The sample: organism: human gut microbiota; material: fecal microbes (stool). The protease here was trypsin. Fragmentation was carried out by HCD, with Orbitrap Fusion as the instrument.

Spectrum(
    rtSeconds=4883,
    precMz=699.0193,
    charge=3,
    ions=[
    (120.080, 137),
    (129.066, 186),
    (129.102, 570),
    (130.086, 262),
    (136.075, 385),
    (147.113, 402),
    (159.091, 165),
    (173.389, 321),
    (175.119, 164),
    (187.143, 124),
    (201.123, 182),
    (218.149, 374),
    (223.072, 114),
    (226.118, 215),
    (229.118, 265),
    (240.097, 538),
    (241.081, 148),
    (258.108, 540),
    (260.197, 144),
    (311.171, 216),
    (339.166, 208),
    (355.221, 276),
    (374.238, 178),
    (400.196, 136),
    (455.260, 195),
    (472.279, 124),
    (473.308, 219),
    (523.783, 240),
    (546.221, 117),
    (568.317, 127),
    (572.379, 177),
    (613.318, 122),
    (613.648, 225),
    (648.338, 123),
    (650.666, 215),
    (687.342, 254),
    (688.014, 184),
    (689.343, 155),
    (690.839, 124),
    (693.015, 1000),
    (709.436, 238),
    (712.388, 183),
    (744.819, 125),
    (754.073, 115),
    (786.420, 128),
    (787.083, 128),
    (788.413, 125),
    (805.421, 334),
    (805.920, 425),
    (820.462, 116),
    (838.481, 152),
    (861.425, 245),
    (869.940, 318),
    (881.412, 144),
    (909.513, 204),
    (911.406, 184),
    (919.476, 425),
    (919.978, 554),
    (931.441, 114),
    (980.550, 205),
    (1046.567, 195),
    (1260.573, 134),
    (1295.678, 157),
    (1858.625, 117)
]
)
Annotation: 147.113 y1 +K; 218.149 y2 +A; 374.238 y4 +GV; 473.308 y5 +V; 572.379 y6 +V; 709.436 y7 +H; 355.221 y7++; 838.481 y8 +E; 909.513 y9 +A; 455.260 y9++; 980.550 y10 +A; 1295.678 y12 +EW; 648.338 y12++; 712.388 y13++ +K; 805.421 y15++ +GE; 869.940 y16++ +E; 919.476 y17++ +V; 613.318 y17+++; 258.108 b2 +EQ; 129.102 y1-H2O; 130.086 y1-NH3; 201.123 y2-NH3; 820.462 y8-H2O; 240.097 b2-H2O; 241.081 b2-NH3; 339.166 b3-H2O; 911.406 b8-H2O; 881.412 b16-NH3++; 693.015 precursor-H2O+++; 229.118 int VE; 159.091 imm W; 613.648 y17+++ isotope; 805.920 y15++ isotope; 919.978 y17++ isotope
Rank 1: EQVEGEKEWAAEHVVGVAK
Probability: 0.99
Other candidates: n/a
Chemical formula: C92H143N25O31 | Theoretical neutral mass: 2094.0382 Da | Error: -1.0 ppm | Share of listed intensity explained: 66% | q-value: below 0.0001 | Measured neutral mass: 2094.036 Da